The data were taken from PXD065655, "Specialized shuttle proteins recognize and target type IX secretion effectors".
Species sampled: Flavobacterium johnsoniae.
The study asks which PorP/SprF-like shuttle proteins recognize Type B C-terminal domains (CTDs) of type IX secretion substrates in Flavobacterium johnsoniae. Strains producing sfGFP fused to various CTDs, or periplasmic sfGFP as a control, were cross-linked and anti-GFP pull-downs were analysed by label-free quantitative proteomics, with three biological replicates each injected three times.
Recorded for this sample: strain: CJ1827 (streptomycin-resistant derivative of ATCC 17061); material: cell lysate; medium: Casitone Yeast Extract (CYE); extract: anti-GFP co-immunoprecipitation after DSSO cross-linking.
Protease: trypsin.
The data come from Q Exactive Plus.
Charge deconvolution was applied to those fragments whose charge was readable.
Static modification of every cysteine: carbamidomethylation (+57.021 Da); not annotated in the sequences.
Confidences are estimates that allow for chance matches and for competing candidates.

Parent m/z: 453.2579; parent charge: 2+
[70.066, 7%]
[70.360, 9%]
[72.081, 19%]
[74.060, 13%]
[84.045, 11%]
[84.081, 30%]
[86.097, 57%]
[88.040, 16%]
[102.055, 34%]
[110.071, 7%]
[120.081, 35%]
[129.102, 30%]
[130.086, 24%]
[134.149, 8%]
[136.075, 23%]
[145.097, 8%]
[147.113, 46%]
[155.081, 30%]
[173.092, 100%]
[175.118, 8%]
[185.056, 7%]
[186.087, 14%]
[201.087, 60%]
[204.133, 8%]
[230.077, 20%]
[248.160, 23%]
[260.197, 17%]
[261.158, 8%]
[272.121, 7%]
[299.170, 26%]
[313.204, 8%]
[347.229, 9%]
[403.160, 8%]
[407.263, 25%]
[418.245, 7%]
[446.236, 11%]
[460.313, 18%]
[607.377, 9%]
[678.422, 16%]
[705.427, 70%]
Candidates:
#1 AEANIFIK (0.99)
Modifications: none; Elemental formula: C42H68N10O12; Precursor error: -0.6 ppm; Matched intensity: 68%; Bond coverage: 5 of 7; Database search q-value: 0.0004; Observed mass: 904.501 Da; Order not fixed by the main ion series: A1-E2, N4-I5
Annotation: 147.11 is y1, 260.20 is y2, 407.26 is y3, 705.43 is y6, 201.09 is b2, 272.12 is b3, 129.10 is y1-H2O, 130.09 is y1-NH3, 173.09 is a2, 186.09 is int AN, 261.16 is int IF, 299.17 is int ANI, 446.24 is int ANIF, 84.05 is imm. E-H2O, 84.08 is imm. K-NH3, 86.10 is imm. L/I, 102.06 is imm. E, 120.08 is imm. F